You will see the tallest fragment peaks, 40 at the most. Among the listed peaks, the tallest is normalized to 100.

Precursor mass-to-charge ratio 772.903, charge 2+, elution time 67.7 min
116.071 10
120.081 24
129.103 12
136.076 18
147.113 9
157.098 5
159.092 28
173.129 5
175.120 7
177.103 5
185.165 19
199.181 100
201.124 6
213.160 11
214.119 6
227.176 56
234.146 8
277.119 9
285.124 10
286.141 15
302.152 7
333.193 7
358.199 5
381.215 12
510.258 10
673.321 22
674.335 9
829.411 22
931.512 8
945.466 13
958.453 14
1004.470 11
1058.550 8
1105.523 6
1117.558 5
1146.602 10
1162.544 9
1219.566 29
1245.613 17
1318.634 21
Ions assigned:
ion	m/z
imm. F	120.081
y1-H2O	129.103
imm. Y	136.076
y1	147.113
internal VG	157.098
internal IV-CO	185.165
a2	199.181
internal IV	213.160
internal VGG	214.119
b2	227.176
y2	234.146
internal FE	277.119
internal EGV	286.141
y3	381.215
y4	510.258
y5	673.321
y7	829.411
y8	958.453
y9	1105.523
y10	1162.544
y11	1219.566
y12	1318.634
Interpretation: LIVGGFEGVYEFSK
ID confidence: high
Formula: C74H109N15O21 | Monoisotopic mass: 1543.7922 Da | Explained intensity: 72% | Measured neutral mass: 1543.791 Da | Order not shown by the fragments: G8-V9

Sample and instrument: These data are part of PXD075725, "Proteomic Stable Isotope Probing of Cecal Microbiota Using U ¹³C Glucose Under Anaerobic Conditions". Sample conditions: organism: mouse cecal microbiota; treatment: 100% U-13C glucose labelling; medium: deoxygenated M9 medium with 0.3 g/L sodium thioglycolate; setting: anaerobic incubation. The protease here was trypsin. Instrument: Orbitrap Fusion Lumos; fragmentation: HCD.